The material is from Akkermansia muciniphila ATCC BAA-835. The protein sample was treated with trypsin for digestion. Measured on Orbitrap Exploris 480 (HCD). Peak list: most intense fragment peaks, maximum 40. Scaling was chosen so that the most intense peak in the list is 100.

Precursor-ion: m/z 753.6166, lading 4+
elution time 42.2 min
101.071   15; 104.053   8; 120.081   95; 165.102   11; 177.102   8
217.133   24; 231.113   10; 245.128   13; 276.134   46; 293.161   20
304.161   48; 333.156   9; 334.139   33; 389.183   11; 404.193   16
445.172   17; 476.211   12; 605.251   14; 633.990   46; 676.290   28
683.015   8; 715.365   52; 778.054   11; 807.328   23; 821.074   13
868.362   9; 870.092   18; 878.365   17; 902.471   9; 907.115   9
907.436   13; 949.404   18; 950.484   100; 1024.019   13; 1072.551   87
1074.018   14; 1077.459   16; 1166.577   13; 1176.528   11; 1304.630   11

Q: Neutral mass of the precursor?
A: 3010.437 Da, obtained as 4 × (m/z − 1.00728).

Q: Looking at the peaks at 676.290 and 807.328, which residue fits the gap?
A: The two peaks differ by 131.038; this matches methionine (M), residue mass 131.040.

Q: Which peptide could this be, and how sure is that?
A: AGFQFEGMPFPEQLKKVQAAMAEGDER
Confidence: 0.99

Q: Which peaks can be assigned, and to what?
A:
- 101.071: a2
- 104.053: imm(M)
- 120.081: imm(F)
- 217.133: PF-CO internal
- 245.128: PF internal
- 276.134: b3
- 304.161: y2
- 333.156: GFQ internal
- 334.139: FEG internal
- 404.193: b4
- 476.211: y4
- 605.251: y5
- 633.990: y17³⁺
- 676.290: y6
- 683.015: y18³⁺
- 715.365: y19³⁺
- 778.054: y21³⁺
- 807.328: y7
- 821.074: y22³⁺
- 868.362: b8
- 870.092: y23³⁺
- 878.365: y8
- 949.404: y9
- 950.484: y17²⁺
- 1024.019: y18²⁺
- 1072.551: y19²⁺
- 1077.459: y10
- 1166.577: y21²⁺
- 1176.528: y11
- 1304.630: y12

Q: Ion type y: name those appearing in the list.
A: y2, y4, y5, y6, y7, y8, y9, y10, y11, y12, y17, y18, y19, y21, y22 and y23.

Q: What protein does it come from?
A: ROK family protein (Amuc_0590, B2UPF0), residues 349 to 375.